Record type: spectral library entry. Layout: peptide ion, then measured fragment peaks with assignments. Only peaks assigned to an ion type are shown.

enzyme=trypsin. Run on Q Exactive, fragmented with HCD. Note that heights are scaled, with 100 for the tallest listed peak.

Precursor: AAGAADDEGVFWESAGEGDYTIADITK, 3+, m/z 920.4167
• 159.0910:100% imm. W
• 1096.5466:58% y10
• 547.3085:51% y5
• 1282.6136:47% y12
• 120.0808:35% imm. F
• 248.1601:35% y2
• 1004.4304:34% b11
• 924.5026:31% y8
• 761.4409:29% y7
• 334.1531:28% int FW
• 476.2724:27% y4
• 187.0709:26% int AD
• 200.1029:26% b3
• 660.3911:22% y6
• 136.0756:21% imm. Y
• 147.1124:18% y1
• 129.1021:18% y1-H2O
• 159.0763:18% int SA
• 201.1233:18% int DI-CO
• 271.1398:17% b4
• 361.2440:15% y3
• 839.3510:15% b10-H2O
• 1039.5352:14% y9
• 758.2961:13% b9
• 243.1440:13% a4
• 229.1182:12% int DI
• 316.1274:12% int WE
• 986.4178:12% b11-H2O
• 143.0813:11% b2
• 306.1586:11% int FW-CO
• 300.1553:11% int IAD
Assignment confidence: firm

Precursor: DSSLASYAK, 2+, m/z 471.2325
• 539.2816:100% y5
• 175.0710:93% a2
• 129.1022:87% y1-H2O
• 147.1126:79% y1
• 130.0860:53% y1-NH3
• 136.0755:51% imm. Y
• 272.0865:46% b3-H2O
• 468.2471:46% y4
• 218.1499:45% y2
• 739.3987:38% y7
• 201.1228:36% y2-NH3
• 185.0556:33% b2-H2O
• 652.3665:32% y6
• 203.0659:26% b2
• 381.2134:21% y3
Assignment confidence: firm